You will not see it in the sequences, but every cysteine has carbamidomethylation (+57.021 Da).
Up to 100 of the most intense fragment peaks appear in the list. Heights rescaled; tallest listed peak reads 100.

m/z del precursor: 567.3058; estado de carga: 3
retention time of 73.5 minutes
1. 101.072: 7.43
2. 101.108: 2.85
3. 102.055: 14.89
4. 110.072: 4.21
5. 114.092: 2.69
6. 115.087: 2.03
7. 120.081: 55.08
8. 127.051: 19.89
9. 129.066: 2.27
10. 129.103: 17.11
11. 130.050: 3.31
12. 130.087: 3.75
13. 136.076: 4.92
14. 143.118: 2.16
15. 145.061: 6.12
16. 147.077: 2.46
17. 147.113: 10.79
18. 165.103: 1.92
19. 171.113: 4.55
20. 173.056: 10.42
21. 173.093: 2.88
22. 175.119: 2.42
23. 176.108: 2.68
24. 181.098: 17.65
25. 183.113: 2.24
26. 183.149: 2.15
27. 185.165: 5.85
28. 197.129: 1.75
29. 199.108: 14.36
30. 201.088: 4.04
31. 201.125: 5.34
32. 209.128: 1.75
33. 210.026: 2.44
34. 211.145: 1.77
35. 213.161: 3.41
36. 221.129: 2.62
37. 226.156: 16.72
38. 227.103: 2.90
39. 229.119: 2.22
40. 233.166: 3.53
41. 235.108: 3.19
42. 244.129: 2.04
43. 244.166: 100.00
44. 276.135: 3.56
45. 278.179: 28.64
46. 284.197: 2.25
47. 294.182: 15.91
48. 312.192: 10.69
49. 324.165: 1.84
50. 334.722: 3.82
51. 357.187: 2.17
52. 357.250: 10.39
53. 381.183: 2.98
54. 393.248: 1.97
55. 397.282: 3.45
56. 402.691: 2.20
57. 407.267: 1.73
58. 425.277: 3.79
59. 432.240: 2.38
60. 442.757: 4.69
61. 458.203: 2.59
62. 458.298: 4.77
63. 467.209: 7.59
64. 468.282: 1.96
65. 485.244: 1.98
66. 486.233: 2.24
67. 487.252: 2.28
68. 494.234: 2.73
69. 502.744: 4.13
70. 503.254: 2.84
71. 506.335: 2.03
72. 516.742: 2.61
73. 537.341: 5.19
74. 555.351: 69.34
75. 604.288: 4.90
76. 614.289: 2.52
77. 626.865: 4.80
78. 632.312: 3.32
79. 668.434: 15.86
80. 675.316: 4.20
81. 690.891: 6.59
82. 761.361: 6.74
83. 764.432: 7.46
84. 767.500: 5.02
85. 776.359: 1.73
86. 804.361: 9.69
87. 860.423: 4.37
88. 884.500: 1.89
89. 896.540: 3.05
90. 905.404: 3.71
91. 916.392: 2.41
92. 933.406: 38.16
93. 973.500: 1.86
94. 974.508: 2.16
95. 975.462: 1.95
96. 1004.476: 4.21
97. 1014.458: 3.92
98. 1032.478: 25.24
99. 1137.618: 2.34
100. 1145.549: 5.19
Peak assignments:
101.072 → imm(Q)
101.108 → imm(K)
102.055 → imm(E)
120.081 → imm(F)
129.103 → y1-H2O
130.087 → y1-NH3
145.061 → a2
147.113 → y1
171.113 → internal-PT-CO
173.056 → b2
173.093 → internal-AE-CO
181.098 → internal-PT-H2O
183.149 → internal-LP-CO
185.165 → internal-VL-CO
199.108 → internal-PT
201.088 → internal-AE
201.125 → internal-EV-CO
211.145 → internal-LP
213.161 → internal-VL
226.156 → y2-H2O
229.119 → internal-EV
244.166 → y2
276.135 → internal-FQ
278.179 → y5^2
294.182 → internal-LPT-H2O
312.192 → internal-LPT
334.722 → y6^2
357.187 → internal-RAE
357.250 → y3
402.691 → b7^2
425.277 → internal-LPTI
458.203 → b8-H2O^2
458.298 → y4
467.209 → b8^2
485.244 → internal-QRAE
486.233 → internal-RAEE
516.742 → b9^2
537.341 → y5-H2O
555.351 → y5
604.288 → b5
626.865 → y11^2
668.434 → y6
675.316 → b6
690.891 → y12^2
764.432 → y13^2
767.500 → y7
804.361 → b7
896.540 → y8
916.392 → b8-NH3
933.406 → b8
1004.476 → a9
1014.458 → b9-H2O
1032.478 → b9
1145.549 → b10
Candidate: GDFQRAEEVLPTIPK
Estimated probability: 99%
PTMs: none
Molecular formula: C76H122N20O24
Monoisotopic mass: 1698.8941 Da
Cleavages seen: 13 of 14
Measured neutral mass: 1698.896 Da

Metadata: Species: Marchantia polymorpha. The digesting enzyme was trypsin. Spectra from Q Exactive, fragmentation method HCD.